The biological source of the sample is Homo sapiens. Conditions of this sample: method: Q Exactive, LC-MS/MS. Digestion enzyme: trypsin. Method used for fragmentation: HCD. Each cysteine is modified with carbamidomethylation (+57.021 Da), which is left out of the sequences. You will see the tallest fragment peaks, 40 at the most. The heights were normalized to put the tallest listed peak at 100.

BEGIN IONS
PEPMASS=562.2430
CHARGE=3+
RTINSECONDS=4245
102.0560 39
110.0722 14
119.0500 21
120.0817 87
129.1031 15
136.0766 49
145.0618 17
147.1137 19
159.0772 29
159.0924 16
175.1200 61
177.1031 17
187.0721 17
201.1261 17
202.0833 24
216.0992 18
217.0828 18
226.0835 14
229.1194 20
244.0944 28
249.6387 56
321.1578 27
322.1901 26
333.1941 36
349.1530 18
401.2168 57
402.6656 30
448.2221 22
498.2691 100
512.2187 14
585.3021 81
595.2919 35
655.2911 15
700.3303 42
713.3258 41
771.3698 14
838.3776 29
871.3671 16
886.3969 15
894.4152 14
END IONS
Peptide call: SGGFYSAEDADSPPER (prob. 0.99)
Modified residues: none | Elemental formula: C71H101N19O29 | Monoisotopic mass: 1683.7013 Da | Mass error: +3.5 ppm | Share of listed intensity explained: 61% | Cleavages seen: 11 of 15 | From protein: Spermatogenesis-associated protein 20 (SPATA20, Q8TB22) | Protein positions: 376-391 | Residues whose order the peaks leave open: S1-G2, S6-E8, P14-E15
Fragment assignments: 498.2691 y4; 120.0817 imm F; 585.3021 y5; 175.1200 y1; 401.2168 y3; 249.6387 y4^2; 136.0766 imm Y; 700.3303 y6; 102.0560 imm E; 159.0772 SA internal; 321.1578 a4; 202.0833 b3; 349.1530 b4; 187.0721 DA internal; 145.0618 b2; 886.3969 y8; 771.3698 y7; 512.2187 b5